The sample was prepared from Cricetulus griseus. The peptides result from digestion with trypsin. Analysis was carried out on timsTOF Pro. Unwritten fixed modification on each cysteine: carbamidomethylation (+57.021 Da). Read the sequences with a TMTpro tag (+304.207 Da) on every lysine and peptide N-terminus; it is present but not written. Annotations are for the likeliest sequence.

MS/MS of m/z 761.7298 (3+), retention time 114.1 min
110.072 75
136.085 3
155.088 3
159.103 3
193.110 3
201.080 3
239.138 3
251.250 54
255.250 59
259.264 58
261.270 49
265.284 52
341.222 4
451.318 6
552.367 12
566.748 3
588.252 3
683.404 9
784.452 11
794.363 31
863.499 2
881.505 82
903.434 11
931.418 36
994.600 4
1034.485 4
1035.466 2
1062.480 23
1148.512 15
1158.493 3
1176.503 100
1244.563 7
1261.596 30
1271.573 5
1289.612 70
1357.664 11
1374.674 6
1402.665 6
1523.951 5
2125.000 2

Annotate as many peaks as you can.
451.318 (y1), 552.367 (y2), 683.404 (y3), 784.452 (y4), 881.505 (y5), 994.600 (y6), 794.363 (b4), 931.418 (b5), 1176.503 (b7), 1402.665 (b9), 863.499 (y5-H2O), 1158.493 (b7-H2O), 1271.573 (b8-H2O), 1148.512 (a7), 1374.674 (a9), 110.072 (immonium H)

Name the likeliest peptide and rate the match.
CVDDHMNLIPTMTK [99%]